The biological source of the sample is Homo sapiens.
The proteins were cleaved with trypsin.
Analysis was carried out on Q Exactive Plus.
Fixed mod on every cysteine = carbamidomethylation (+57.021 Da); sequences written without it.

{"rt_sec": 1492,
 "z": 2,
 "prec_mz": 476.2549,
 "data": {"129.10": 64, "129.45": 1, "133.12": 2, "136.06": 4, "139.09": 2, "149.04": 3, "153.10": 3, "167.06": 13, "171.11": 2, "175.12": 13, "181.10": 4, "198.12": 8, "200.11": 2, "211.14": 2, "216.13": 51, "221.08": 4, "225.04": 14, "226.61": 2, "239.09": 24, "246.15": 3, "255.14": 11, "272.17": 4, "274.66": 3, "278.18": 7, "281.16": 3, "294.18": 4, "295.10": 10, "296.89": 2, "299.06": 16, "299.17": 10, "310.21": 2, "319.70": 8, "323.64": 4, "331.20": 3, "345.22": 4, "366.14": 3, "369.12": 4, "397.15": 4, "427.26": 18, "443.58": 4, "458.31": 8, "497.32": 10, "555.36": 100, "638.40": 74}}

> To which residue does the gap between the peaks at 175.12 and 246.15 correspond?
With a residue mass of 71.04, alanine (A) matches the gap of 71.03.

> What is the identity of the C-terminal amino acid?
Residue: arginine (R).

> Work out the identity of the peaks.
171.11: internal-VA, 175.12: y(1), 198.12: b(2)-H2O, 211.14: internal-PL, 216.13: b(2), 246.15: y(2), 278.18: y(5)^2, 299.17: b(3)-H3PO4, 310.21: internal-PLV, 319.70: y(6)-H3PO4^2, 345.22: y(3), 397.15: b(3), 427.26: parent-H3PO4^2, 458.31: y(4), 555.36: y(5), 638.40: y(6)-H3PO4

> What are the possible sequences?
1. SKT(ph)PLVAR (confidence 99%)

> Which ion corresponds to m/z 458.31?
Identity of m/z 458.31: y(4) - the last 4 residues (LVAR), charge 1+.

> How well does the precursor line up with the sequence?
The m/z calculates to 476.2548, so the error is +0.2 ppm.

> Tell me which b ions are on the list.
b2 and b3.

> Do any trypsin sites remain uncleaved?
1 found, after K2.